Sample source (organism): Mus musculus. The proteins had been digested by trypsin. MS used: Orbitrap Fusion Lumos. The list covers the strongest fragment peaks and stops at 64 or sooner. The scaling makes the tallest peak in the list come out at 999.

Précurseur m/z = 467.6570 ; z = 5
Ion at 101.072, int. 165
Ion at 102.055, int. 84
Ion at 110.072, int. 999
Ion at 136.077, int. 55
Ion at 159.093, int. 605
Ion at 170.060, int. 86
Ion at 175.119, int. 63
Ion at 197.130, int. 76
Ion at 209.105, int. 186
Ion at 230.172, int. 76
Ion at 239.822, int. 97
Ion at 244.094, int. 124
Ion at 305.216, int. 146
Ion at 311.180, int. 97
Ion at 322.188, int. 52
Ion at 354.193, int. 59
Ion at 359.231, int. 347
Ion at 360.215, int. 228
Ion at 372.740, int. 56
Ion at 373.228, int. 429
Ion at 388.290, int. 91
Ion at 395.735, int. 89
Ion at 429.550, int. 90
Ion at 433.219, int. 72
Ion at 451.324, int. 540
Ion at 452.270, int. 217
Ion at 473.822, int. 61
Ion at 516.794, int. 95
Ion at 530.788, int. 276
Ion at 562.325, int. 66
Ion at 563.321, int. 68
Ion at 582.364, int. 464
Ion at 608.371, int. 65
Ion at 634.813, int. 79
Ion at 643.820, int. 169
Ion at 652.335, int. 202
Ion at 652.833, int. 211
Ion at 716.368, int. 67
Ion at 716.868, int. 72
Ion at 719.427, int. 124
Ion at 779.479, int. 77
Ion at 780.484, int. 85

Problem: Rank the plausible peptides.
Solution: (+304.21)-RFHWEQDQIAHMK(+304.21) (near certain)

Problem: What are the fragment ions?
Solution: 451.324 is y1, 582.364 is y2, 719.427 is y3, 360.215 is y3(2+), 395.735 is y4(2+), 452.270 is y5(2+), 373.228 is b3(2+), 311.180 is b4(3+), 530.788 is b5(2+), 354.193 is b5(3+), 652.335 is b7(2+), 716.368 is b8(2+), 643.820 is b7-NH3(2+), 209.105 is int. AH, 244.094 is int. QD, 322.188 is int. IAH, 101.072 is immonium Q, 102.055 is immonium E, 110.072 is immonium H, 159.093 is immonium W, 305.216 is whole tag, 652.833 is b7(2+) iso1, 716.868 is b8(2+) iso1

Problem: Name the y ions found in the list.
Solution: y1, y2, y3, y4 and y5.

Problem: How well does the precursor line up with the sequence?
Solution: The error is +5.9 ppm relative to the theoretical m/z of 467.6542.

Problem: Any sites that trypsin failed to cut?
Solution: Cleavage was missed after R1, for a total of 1.

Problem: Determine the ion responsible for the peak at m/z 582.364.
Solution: m/z 582.364, ion y2, the last 2 residues (MK), charge 1+.